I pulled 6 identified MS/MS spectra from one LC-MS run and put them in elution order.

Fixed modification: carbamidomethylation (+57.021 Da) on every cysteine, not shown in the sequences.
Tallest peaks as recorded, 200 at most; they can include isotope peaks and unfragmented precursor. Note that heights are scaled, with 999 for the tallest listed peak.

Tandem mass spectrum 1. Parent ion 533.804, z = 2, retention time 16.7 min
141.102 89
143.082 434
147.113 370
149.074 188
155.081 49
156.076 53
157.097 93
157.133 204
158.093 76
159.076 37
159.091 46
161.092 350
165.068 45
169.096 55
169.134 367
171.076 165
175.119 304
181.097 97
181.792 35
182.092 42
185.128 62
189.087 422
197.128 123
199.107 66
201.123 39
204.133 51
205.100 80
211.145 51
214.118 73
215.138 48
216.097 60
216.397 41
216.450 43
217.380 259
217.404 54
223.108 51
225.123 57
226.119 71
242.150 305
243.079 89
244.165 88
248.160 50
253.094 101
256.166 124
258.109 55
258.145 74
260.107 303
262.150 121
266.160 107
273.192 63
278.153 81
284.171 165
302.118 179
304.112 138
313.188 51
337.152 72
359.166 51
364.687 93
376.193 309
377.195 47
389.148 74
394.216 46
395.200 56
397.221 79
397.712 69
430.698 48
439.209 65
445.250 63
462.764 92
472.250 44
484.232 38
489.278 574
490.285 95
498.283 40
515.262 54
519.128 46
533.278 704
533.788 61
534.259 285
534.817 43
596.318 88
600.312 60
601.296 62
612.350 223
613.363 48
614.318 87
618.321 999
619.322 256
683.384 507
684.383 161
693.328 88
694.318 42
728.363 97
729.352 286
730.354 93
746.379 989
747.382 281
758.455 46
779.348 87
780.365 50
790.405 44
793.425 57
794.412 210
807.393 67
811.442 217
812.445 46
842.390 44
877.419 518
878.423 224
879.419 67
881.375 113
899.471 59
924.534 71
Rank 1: AALQASLQHK, near certain, 99%
Fragment annotation: b2 at 143.082, y1 at 147.113, b3 at 256.166, y2-H2O at 266.160, y2 at 284.171, ALQ internal at 313.188, y3-NH3 at 395.200, y7-H2O 2+ at 397.221, y7-NH3 2+ at 397.712, y8 2+ at 462.764, y9-H2O 2+ at 489.278, y9 2+ at 498.283, y5 at 612.350, y6 at 683.384, y6 13C at 684.383, y7-H2O at 793.425, y7-NH3 at 794.412, y7 at 811.442, y7 13C at 812.445, y8 at 924.534
Likely interfering peptide: STMQELNSR/2 at m/z 533.25, with y1 at 175.119, b2 at 189.087, y2 at 262.150, y3 at 376.193, y5 at 618.321, y6 at 746.379, y7 at 877.419

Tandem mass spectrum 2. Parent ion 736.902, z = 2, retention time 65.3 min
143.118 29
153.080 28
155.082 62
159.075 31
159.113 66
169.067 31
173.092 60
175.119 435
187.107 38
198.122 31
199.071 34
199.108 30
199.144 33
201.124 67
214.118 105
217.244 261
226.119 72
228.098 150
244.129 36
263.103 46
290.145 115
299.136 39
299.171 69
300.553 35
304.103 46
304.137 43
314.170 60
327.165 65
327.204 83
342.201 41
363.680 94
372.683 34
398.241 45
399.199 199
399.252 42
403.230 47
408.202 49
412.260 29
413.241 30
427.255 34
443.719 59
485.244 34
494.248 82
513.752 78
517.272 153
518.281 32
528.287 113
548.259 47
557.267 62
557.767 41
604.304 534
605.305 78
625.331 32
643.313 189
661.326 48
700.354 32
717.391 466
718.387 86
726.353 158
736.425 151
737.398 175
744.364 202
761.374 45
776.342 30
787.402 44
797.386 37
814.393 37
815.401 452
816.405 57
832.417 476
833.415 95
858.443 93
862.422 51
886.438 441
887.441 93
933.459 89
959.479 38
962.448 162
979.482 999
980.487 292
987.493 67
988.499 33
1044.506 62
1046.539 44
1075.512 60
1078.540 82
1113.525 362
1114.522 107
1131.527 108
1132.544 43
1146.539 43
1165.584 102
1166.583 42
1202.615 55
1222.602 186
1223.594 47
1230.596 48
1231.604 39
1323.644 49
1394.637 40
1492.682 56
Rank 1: VVDLLATDADVVSR, very likely, 90%
Fragment annotation: y1 at 175.119, b2 at 199.144, b3 at 314.170, y7-NH3 2+ at 372.683, b4 at 427.255, y7 at 761.374, y8 at 862.422, y9 at 933.459, y10 at 1046.539
Likely interfering peptide: RGTGGVDTAATGSVFDISNLDR/3 at m/z 737.03, with y2 at 290.145, y3 at 403.230, y4 at 517.272, b6 at 528.287, y5 at 604.304, b7 at 643.313, y6 at 717.391, b8 at 744.364, b9 at 815.401, y7 at 832.417, b10 at 886.438, y8 at 979.482, b12 at 1044.506, b13 at 1131.527, y10 at 1165.584, y11 at 1222.602, b14 at 1230.596, y12 at 1323.644

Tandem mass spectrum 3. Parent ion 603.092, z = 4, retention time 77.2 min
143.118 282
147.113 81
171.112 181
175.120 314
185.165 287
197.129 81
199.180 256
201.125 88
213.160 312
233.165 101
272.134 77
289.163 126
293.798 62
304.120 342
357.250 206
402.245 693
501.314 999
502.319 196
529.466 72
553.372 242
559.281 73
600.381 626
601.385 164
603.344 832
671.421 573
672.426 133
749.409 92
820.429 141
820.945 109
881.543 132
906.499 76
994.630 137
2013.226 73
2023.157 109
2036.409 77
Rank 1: KSDLDTVALLRPDGSAVAVVLNR, very likely, 90%
Fragment annotation: VA-CO internal at 143.118, VA internal at 171.112, y1 at 175.120, VL-CO internal at 185.165, TV internal at 201.125, VL internal at 213.160, y2-NH3 at 272.134, y2 at 289.163, y3 at 402.245, y4 at 501.314, y4 13C at 502.319, b5 at 559.281, y5 at 600.381, y5 13C at 601.385, y6 at 671.421, y6 13C at 672.426, b16 2+ at 820.429

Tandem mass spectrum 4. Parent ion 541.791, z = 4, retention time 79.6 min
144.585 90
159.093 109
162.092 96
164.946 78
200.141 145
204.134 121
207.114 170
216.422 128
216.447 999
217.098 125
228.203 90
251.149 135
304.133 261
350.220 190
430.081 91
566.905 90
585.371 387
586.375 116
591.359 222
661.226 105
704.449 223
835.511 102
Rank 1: IHVLQILGQSFHLTEEDGK, very likely, 90%
Fragment annotation: y2 at 204.134, b2 at 251.149, b3 at 350.220, b5 at 591.359, b6 at 704.449

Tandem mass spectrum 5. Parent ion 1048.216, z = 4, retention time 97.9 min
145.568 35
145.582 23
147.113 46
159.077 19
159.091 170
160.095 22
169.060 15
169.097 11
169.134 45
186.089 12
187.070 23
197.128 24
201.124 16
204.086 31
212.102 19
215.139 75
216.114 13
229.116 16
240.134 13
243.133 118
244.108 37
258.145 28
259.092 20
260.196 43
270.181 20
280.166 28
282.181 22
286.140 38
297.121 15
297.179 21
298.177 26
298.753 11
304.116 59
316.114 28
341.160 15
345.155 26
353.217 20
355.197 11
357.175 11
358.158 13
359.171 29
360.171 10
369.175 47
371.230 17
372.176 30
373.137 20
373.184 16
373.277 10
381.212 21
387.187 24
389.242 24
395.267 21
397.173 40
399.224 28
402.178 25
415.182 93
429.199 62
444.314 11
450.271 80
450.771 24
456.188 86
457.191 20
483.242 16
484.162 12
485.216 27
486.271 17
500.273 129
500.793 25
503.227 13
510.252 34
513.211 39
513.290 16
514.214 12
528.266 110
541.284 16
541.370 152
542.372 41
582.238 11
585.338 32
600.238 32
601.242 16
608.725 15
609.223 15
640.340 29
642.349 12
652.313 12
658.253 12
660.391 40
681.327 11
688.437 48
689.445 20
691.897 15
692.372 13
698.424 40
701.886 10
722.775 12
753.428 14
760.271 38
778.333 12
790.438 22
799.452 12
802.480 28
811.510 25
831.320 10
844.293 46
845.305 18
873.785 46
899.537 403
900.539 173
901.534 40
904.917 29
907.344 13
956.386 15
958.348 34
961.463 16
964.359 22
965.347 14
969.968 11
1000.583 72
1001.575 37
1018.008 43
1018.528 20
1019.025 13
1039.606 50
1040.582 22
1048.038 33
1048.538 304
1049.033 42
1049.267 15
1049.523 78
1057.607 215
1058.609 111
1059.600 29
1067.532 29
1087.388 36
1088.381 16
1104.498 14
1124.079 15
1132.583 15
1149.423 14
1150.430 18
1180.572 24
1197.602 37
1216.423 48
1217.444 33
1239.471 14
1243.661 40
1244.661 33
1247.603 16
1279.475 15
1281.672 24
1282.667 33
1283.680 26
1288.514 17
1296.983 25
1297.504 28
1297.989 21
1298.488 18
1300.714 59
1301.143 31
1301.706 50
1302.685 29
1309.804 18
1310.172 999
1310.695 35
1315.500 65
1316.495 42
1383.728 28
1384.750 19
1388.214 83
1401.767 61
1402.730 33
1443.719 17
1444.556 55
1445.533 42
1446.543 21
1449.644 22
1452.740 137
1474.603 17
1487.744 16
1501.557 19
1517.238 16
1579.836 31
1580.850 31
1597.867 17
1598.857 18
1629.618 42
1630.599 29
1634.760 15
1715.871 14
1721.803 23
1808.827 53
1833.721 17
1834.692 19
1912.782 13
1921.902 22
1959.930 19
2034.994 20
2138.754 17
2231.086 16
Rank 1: GCHESCLNEEVEGQGFCSGPGWDPVTGWGTPNFPALLK, near certain, 99%
Fragment annotation: y1 at 147.113, imm(W) at 159.091, imm(W) 13C at 160.095, b3-H2O 2+ at 169.060, GPG internal at 212.102, VTG-H2O internal at 240.134, VTG internal at 258.145, y2 at 260.196, PVT-H2O internal at 280.166, PAL internal at 282.181, VEG internal at 286.140, PVT internal at 298.177, PGW internal at 341.160, TGW internal at 345.155, PVTG internal at 355.197, LNE internal at 357.175, EEV internal at 358.158, PNF internal at 359.171, PNF internal 13C at 360.171, NEE internal at 373.137, y3 at 373.277, PALL internal at 395.267, TGWG internal at 402.178, EVEG internal at 415.182, y4 at 444.314, y8 2+ at 450.271, y8 2+ 13C at 450.771, PGWD internal at 456.188, PGWD internal 13C at 457.191, b4 at 484.162, y9 2+ at 500.793, y5 at 541.370, y5 13C at 542.372, b10 2+ at 608.725, b10 2+ 13C at 609.223, PNFPAL internal at 640.340, y12-NH3 2+ at 642.349, b11 2+ at 658.253, y6 at 688.437, y6 13C at 689.445, y13-H2O 2+ at 692.372, b12 2+ at 722.775, y15-H2O 2+ at 790.438, y15 2+ at 799.452, y7 at 802.480, b7 at 844.293, y8 at 899.537, y8 13C at 900.539, b8 at 958.348, y9 at 1000.583, y19-H2O 2+ at 1018.008, y19-NH3 2+ at 1018.528, y19-NH3 2+ 13C at 1019.025, y10-H2O at 1039.606, y10-NH3 at 1040.582, y10 at 1057.607, y10 13C at 1058.609, b9 at 1087.388, b9 13C at 1088.381, b10 at 1216.423, b22 2+ at 1239.471, y11 at 1243.661, y11 13C at 1244.661, y12-H2O at 1282.667, y12-H2O 13C at 1283.680, b23 2+ at 1296.983, b11-H2O at 1297.504, y12 at 1300.714, b11 at 1315.500, b11 13C at 1316.495, y13-H2O at 1383.728, y13-NH3 at 1384.750, y13 at 1401.767, b12 at 1444.556, b13 at 1501.557, y15-H2O at 1579.836, y15-H2O 13C at 1580.850, y15 at 1597.867, y15 13C at 1598.857, b14 at 1629.618, y32-NH3 2+ at 1721.803, b16 at 1833.721

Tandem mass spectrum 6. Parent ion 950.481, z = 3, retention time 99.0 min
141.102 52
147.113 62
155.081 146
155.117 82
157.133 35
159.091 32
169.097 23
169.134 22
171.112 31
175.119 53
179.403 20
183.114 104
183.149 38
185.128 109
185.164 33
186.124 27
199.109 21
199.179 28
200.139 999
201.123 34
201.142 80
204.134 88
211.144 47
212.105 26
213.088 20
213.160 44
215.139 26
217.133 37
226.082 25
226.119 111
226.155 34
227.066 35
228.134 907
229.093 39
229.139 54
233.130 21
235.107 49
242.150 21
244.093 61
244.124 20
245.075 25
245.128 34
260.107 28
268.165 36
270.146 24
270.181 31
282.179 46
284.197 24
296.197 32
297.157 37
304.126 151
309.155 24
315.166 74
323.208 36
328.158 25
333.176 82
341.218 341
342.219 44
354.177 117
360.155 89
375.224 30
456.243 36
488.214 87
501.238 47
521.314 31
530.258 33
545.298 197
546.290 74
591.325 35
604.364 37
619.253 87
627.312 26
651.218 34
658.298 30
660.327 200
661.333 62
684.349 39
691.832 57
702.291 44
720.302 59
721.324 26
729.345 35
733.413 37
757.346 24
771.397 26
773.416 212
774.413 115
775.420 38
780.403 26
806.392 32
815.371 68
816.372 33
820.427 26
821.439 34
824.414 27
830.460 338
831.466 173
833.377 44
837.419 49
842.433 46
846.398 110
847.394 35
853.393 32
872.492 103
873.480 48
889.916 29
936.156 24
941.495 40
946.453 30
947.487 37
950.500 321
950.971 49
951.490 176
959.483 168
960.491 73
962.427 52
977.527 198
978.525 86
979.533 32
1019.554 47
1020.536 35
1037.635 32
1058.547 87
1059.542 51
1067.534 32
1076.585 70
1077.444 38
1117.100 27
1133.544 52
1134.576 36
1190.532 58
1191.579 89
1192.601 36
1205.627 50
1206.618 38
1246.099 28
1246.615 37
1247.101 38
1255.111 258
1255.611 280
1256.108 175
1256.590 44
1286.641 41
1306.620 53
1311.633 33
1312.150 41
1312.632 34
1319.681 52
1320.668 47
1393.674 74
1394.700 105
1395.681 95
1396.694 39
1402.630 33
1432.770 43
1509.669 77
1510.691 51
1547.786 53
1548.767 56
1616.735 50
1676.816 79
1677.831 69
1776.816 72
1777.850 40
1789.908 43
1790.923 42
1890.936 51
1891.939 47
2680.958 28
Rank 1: NIIPFDQMTIEDLNEVFPETKLDK, near certain, 99%
Fragment annotation: y1 at 147.113, IP-CO internal at 183.149, a2 at 200.139, a2 13C at 201.142, IP internal at 211.144, TI internal at 215.139, PF-CO internal at 217.133, ED-H2O internal at 227.066, b2 at 228.134, b2 13C at 229.139, DQ internal at 244.093, y2-H2O at 244.124, ED internal at 245.075, PF internal at 245.128, QM internal at 260.107, b3-H2O at 323.208, b3 at 341.218, b3 13C at 342.219, PFD internal at 360.155, y3 at 375.224, LNEV internal at 456.243, PFDQ internal at 488.214, y5 at 604.364, PFDQM internal at 619.253, PFDQMT internal at 720.302, y6 at 733.413, y7 at 830.460, y7 13C at 831.466, b8 at 959.483, b8 13C at 960.491, y8 at 977.527, y8 13C at 978.525, y8 13C2 at 979.533, y9 at 1076.585, y10 at 1205.627, y21-H2O 2+ at 1246.099, y21 2+ at 1255.111, y21 2+ 13C at 1255.611, y21 2+ 13C2 at 1256.108, y22 2+ at 1311.633, y11 at 1319.681, y12 at 1432.770, y13 at 1547.786, y14 at 1676.816, y14 13C at 1677.831, y15 at 1789.908, y15 13C at 1790.923, y16 at 1890.936, y16 13C at 1891.939

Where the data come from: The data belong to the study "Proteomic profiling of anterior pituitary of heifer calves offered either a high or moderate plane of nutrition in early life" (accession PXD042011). Species: Bos taurus. Experimental condition: material: anterior pituitary; time: 21 weeks of age. Proteolysis: trypsin. Fragment spectra were generated by HCD and measured on Q Exactive HF.